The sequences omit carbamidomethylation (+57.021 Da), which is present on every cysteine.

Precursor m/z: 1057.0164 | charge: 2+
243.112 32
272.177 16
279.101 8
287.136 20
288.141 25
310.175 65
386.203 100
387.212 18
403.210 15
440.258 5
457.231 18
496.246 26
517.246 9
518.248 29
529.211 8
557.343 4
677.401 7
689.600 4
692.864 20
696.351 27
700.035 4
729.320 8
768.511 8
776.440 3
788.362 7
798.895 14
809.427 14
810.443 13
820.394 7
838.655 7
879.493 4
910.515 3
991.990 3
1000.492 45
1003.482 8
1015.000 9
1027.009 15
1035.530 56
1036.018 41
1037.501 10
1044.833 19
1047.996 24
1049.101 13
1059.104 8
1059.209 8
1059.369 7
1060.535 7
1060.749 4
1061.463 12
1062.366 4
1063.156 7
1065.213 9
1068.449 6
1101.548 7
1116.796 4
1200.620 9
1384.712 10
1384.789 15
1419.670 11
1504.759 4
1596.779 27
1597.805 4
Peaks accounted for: 287.136 [b3] | 310.175 [y2] | 386.203 [b4] | 496.246 [y4] | 517.246 [b5] | 692.864 [y12^2] | 696.351 [y6] | 729.320 [b7] | 798.895 [y14^2] | 809.427 [y7] | 1035.530 [y9-17] | 1047.996 [p-18^2] | 1061.463 [b10] | 1384.712 [y12] | 1596.779 [y14]
Proposed peptides:
1) [+43.0058]-ATAVMPDGQFKDISLADYK (85%)
2) anything else (15%)
Calculated monoisotopic mass: 2112.0198 Da
Error: -0.7 ppm
Intensity explained: 45%
Bonds covered: 9 of 18
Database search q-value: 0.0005
Observed mass: 2112.018 Da

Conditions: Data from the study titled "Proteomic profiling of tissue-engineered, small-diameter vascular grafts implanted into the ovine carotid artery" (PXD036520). Derived from Ovis aries. The protein sample was treated with trypsin for digestion. The spectra were recorded on timsTOF Pro.